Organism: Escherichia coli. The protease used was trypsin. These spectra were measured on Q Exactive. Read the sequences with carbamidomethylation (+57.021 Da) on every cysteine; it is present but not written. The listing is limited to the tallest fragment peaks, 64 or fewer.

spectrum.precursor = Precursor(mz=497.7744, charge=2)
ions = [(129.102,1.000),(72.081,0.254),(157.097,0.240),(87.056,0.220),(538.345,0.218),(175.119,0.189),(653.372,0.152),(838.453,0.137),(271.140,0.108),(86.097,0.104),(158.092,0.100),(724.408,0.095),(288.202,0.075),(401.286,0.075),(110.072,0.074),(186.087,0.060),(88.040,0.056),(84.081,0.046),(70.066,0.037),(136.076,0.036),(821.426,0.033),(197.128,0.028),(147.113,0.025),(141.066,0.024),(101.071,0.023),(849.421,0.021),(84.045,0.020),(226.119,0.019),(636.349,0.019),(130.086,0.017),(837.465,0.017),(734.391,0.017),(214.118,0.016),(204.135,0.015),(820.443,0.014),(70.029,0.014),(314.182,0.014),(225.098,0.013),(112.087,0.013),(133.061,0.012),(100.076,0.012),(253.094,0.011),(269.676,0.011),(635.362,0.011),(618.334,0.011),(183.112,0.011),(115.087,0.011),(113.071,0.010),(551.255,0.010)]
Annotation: 175.119 is y1+ +R; 288.202 is y2+ +I; 401.286 is y3+ +I; 538.345 is y4+ +H; 269.676 is y4++; 653.372 is y5+ +N(+0.98); 724.408 is y6+ +A; 838.453 is y7+ +N; 157.097 is b2+ +GV; 271.140 is b3+ +N; 158.092 is y1-NH3+; 636.349 is y5-NH3+; 821.426 is y7-NH3+; 129.102 is a2+; 186.087 is NA internal; 214.118 is VN internal; 225.098 is N(+0.98)H-CO internal; 253.094 is N(+0.98)H internal; 72.081 is immonium V; 86.097 is immonium L/I; 87.056 is immonium N; 110.072 is immonium H; 112.087 is immonium R-NH3
Putative peptide: GVNAN(+0.98)HIIR [confident, 99%]
Formula: C42H71N15O13; Calculated monoisotopic mass: 993.5356 Da; Error: -1.3 ppm; Intensity explained: 86%; Cleavages seen: 7 of 8; Species: Escherichia coli; Residues the ladder does not order: G1-V2